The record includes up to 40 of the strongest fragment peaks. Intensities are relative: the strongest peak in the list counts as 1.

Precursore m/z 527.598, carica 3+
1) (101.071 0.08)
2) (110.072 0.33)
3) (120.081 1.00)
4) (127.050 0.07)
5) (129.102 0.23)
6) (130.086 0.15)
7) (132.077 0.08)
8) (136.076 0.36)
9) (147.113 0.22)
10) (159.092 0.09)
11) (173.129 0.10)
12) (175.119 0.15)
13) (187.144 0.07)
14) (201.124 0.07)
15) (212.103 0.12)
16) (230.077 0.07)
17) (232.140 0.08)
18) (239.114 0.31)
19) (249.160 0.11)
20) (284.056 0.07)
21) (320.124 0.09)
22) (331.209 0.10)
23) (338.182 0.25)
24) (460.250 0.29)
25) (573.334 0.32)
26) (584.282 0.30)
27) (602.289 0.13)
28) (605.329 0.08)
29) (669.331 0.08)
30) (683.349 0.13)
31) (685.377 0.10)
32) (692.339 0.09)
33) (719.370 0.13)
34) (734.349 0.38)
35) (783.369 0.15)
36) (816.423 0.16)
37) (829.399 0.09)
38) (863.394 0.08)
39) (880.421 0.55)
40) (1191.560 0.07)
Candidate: THVYTVPNFDM[Oxidation]IK, near certain, 99%
PTMs: oxidation on M11
Formula: C72H109N17O21S
Monoisotopic mass: 1579.7705 Da
Bonds covered: 7 of 12
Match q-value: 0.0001
Species: Danio rerio
Peak annotations:
ion	m/z
imm(H)	110.072
imm(F)	120.081
y1-H2O	129.102
y1-NH3	130.086
imm(Y)	136.076
y1	147.113
int(TV-CO)	173.129
int(TV)	201.124
int(PN)	212.103
b2	239.114
b3	338.182
b5-H2O	584.282
b5	602.289
y5-CH4SO	605.329
y5	669.331
b6-H2O	683.349
y6-CH4SO	719.370
y6	783.369
y7-CH4SO	816.423
y7-NH3	863.394
y7	880.421

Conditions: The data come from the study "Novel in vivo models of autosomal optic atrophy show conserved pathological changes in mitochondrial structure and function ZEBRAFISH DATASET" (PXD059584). The sample was sourced from Danio rerio. Recorded for this sample: material: larval heads. Proteins were digested with trypsin. Acquired on Q Exactive. These are deconvoluted peaks, so an ion of higher charge, the precursor included, can appear at its 1+ m/z.